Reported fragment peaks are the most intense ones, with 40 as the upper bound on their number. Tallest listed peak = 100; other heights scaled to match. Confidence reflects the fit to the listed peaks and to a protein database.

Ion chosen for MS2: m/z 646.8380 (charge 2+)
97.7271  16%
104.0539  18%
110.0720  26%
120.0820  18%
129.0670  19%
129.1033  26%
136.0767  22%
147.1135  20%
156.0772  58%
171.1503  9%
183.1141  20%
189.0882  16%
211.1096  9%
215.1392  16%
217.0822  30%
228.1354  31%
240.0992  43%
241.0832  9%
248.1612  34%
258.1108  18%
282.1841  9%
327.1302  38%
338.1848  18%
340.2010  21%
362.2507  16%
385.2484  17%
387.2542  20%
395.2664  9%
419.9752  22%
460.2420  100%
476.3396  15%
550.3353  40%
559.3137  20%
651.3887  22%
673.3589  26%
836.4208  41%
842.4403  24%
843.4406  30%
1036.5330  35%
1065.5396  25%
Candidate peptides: {"LNGGDGQTPIAIH": "good, 90%"}
Mods: none | Chemical formula: C55H89N17O19 | Theoretical neutral mass: 1291.6521 Da | Explained intensity: 25% | Bond coverage: 5 of 12 | Protein match: Peptidase S1 domain-containing protein (NEMVEDRAFT_v1g83864, A7RJF4) | Organism: Nematostella vectensis | Observed mass: 1291.661 Da | Specificity: one end was not made by the enzyme
Explained peaks: 156.0772 (y(1)) | 550.3353 (y(5)) | 228.1354 (b(2)) | 110.0720 (H immonium) | 1065.5396 (y(11)) | 651.3887 (y(6)) | 340.2010 (y(3)) | 282.1841 (int PIA) | 395.2664 (int PIAI) | 211.1096 (b(2)-NH3)

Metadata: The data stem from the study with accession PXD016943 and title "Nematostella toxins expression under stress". In terms of species, the sample is from Nematostella vectensis. Sample conditions: material: whole polyps (3 females pooled); strain: North Carolina population; treatment: control (20 °C, normal conditions). Proteins were subjected to digestion with trypsin. Fragmentation by HCD; spectra measured on Q Exactive.